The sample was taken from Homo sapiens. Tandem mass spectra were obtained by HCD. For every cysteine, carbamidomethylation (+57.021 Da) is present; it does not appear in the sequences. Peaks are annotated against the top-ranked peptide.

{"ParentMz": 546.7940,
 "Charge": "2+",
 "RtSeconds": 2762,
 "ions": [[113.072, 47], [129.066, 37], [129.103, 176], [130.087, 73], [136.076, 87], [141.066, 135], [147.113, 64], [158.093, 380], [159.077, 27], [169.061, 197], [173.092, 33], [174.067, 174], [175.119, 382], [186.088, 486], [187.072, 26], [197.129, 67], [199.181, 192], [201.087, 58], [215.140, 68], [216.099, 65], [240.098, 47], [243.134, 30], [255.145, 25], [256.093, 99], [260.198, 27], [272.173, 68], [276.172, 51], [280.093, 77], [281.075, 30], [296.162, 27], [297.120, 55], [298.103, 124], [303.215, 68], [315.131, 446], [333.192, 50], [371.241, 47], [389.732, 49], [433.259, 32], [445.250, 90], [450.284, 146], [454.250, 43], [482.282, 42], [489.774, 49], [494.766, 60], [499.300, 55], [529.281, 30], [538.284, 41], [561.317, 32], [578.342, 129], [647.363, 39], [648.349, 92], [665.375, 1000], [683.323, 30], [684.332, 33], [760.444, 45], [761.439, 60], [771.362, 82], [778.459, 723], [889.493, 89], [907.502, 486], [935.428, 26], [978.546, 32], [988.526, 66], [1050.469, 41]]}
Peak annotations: 665.375 y5, 778.459 y6, 186.088 b2, 907.502 y7, 315.131 b3, 175.119 y1, 158.093 a2, 169.061 b2-NH3, 450.284 y3, 578.342 y4, 298.103 b3-NH3, 648.349 y5-NH3, 445.250 y7-H2O 2+, 889.493 y7-H2O, 303.215 y2, 215.140 internal EI-CO, 216.099 internal SQ, 761.439 y6-NH3, 201.087 internal AE, 297.120 b3-H2O, 276.172 internal FK, 333.192 y5 2+, 489.774 y8 2+, 389.732 y6 2+, 760.444 y6-H2O, 454.250 y7 2+, 538.284 prec-NH3 2+, 647.363 y5-H2O, 173.092 internal AE-CO, 561.317 y4-NH3, 978.546 y8, 433.259 y3-NH3, 243.134 internal EI
Shortlist:
  NAEISQFKR, 0.99
Elemental formula: C47H77N15O15
Matched intensity: 74%
Taxon: Homo sapiens
Measured neutral mass: 1091.573 Da